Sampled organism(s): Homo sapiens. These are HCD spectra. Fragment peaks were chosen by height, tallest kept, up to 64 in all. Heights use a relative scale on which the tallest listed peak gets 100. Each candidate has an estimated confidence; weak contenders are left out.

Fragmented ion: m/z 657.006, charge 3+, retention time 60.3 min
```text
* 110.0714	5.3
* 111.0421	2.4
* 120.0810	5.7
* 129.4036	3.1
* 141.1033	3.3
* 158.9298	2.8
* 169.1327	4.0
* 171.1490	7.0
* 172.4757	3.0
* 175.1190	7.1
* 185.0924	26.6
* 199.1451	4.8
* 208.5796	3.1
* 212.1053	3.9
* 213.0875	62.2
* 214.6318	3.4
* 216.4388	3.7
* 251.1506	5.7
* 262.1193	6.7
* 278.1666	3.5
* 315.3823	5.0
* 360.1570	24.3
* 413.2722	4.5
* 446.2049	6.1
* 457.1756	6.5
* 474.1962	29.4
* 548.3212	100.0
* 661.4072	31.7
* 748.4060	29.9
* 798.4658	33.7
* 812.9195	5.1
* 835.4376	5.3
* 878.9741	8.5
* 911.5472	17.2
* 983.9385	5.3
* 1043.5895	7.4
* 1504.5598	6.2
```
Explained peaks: 175.12 = y1 | 548.32 = y4 | 661.41 = y5 | 798.47 = y6 | 911.55 = y7 | 748.41 = y12^2+ | 878.97 = y14^2+ | 213.09 = b2 | 360.16 = b3 | 474.20 = b4 | 457.18 = b4-NH3 | 185.09 = a2 | 446.20 = a4 | 212.11 = int NP | 251.15 = int IH | 262.12 = int FN | 110.07 = immonium H | 120.08 = immonium F
First choice: PDFNPVQEMIHLPIYR [high]
Molecular formula: C91H137N23O24S | Calculated mass: 1967.9928 Da | Share of listed intensity explained: 83% | Bonds covered: 8 of 15 | Species: Homo sapiens